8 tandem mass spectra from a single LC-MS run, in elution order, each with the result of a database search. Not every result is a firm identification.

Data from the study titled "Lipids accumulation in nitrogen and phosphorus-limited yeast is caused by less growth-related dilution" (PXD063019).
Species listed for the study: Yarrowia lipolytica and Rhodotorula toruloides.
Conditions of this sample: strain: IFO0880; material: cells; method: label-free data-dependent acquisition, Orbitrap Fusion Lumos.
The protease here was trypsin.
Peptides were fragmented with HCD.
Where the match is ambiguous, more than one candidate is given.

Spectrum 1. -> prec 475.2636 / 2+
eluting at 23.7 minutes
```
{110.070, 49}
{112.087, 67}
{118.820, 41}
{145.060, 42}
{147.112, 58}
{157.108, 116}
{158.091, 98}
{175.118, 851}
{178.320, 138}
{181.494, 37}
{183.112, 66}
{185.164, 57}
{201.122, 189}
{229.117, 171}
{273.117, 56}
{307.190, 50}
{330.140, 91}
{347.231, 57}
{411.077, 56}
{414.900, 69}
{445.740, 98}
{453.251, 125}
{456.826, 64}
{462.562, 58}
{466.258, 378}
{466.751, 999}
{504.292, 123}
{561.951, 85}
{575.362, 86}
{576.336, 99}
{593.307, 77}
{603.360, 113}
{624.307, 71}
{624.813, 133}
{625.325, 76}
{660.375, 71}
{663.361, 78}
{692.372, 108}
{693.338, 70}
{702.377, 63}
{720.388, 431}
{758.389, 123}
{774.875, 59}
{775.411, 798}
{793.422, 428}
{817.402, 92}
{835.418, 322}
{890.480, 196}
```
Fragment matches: y1 (175.118), y5 (593.307), y6 (692.372), y7 (793.422), b4 (504.292), b5 (603.360), b6 (660.375), b7 (775.411), y1-H2O (157.108), y1-NH3 (158.091), y2-NH3 (273.117), y3-NH3 (330.140), b7-NH3 (758.389), a5 (575.362), p-H2O(2+) (466.258), p-NH3(2+) (466.751), TV-H2O internal (183.112), TV internal (201.122), imm(R-NH3) (112.087)
Likeliest peptide: RTVFVGDR
Certainty: almost certain, 99%
Precursor mass error: -1.5 ppm
Bonds covered: 7 of 7

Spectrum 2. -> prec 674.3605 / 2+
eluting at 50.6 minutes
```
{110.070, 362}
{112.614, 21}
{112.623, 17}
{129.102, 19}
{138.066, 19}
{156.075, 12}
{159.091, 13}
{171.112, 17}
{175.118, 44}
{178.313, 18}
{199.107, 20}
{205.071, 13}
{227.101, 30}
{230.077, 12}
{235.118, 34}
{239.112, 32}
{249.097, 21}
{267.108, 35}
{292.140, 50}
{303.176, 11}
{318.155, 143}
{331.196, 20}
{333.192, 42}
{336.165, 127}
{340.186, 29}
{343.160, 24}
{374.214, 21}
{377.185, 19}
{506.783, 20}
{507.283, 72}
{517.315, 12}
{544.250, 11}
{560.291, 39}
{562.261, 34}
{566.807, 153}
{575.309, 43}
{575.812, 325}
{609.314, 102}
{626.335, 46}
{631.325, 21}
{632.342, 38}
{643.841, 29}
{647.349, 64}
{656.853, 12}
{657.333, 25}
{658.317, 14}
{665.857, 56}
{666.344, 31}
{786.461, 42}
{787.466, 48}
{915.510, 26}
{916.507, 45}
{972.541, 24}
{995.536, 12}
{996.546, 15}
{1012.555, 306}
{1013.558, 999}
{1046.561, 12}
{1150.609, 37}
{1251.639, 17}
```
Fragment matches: no assignments
Likeliest peptide: unidentified

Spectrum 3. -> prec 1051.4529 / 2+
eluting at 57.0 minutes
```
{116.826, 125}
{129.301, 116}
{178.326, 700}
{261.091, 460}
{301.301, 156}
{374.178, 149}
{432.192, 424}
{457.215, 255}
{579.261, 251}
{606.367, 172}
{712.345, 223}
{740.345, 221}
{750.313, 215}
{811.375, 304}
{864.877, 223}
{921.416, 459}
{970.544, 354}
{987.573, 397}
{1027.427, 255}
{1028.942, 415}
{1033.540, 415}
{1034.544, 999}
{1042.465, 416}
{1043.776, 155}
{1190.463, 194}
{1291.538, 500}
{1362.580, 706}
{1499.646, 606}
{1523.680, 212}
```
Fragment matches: no assignments
Likeliest peptide: unassigned

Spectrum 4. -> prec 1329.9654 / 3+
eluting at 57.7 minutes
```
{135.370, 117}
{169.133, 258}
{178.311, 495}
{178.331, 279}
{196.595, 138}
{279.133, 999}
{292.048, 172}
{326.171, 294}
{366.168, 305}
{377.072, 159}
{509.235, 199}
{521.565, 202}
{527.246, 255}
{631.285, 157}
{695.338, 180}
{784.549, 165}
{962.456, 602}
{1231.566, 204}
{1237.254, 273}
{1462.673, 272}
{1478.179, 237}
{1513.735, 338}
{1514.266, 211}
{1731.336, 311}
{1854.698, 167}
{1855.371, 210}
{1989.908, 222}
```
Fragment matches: no assignments
Likeliest peptide: no peptide assigned

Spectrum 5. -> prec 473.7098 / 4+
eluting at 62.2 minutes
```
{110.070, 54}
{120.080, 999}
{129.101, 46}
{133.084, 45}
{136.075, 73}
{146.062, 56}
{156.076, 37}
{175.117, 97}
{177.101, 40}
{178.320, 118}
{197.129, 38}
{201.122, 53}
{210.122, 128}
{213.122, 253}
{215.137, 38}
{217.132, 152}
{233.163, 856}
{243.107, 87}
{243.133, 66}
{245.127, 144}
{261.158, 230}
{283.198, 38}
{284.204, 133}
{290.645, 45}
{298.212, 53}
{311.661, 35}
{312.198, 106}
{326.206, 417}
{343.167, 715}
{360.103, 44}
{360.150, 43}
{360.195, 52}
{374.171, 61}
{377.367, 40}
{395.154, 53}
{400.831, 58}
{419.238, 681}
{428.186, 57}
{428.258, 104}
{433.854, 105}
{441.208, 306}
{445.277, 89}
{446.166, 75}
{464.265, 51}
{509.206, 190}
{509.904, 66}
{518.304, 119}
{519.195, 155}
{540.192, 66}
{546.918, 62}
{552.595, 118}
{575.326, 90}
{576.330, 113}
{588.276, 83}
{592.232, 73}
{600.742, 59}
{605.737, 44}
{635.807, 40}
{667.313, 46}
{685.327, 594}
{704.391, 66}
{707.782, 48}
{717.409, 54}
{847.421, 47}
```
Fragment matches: no assignments
Likeliest peptide: no reliable match

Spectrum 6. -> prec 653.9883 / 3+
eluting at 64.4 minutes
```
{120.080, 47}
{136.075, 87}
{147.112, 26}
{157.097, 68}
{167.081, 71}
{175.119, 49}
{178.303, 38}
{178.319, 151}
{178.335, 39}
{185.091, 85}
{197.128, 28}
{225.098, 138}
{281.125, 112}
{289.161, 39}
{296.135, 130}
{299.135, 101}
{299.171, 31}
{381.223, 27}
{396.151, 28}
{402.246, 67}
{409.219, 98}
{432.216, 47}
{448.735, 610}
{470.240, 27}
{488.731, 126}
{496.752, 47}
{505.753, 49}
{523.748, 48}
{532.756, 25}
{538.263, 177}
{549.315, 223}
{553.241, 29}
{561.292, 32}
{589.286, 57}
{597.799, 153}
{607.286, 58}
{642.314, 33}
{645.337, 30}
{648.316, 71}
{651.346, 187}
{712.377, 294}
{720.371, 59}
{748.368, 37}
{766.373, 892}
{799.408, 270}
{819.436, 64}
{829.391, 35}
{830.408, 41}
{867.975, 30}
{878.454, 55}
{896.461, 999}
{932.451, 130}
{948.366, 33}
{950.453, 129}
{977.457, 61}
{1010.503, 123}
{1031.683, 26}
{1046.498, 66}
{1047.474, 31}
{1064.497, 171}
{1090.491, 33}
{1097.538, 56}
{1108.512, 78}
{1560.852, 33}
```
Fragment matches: no assignments
Likeliest peptide: no peptide assigned

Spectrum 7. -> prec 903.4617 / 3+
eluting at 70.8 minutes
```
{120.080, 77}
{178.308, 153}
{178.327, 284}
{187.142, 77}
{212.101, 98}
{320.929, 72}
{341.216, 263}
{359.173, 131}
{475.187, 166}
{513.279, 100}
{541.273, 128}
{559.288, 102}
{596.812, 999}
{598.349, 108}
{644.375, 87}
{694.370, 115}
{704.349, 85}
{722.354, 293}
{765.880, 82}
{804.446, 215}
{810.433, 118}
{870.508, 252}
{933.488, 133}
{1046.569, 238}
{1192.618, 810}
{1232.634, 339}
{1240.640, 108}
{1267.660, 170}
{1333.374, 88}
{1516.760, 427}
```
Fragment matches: y6 (598.349), y8 (810.433), y12 (1192.618), y12(2+) (596.812), b8 (870.508), b12 (1240.640), b13(2+) (694.370), b14 (1516.760), b2-NH3(2+) (120.080)
Likeliest peptide: VRDLVSSLPDSAFEPPSTPDAPSPVK
Certainty: about even, 60%

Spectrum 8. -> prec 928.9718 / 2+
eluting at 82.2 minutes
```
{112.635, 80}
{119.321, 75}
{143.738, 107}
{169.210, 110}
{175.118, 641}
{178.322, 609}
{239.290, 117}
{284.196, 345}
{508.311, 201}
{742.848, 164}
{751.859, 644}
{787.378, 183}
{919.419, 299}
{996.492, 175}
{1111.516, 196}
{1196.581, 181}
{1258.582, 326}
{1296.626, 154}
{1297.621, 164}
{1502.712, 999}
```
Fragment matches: y1 (175.118), y10 (996.492), y11 (1111.516), y12 (1258.582), y14 (1502.712), y14(2+) (751.859), y15(2+) (787.378), b3 (284.196), y14-H2O(2+) (742.848)
Likeliest peptide: IGLAPFFDTSASSSTLSR
Certainty: highly likely, 90%
Precursor mass error: -1.4 ppm
Bonds covered: 6 of 17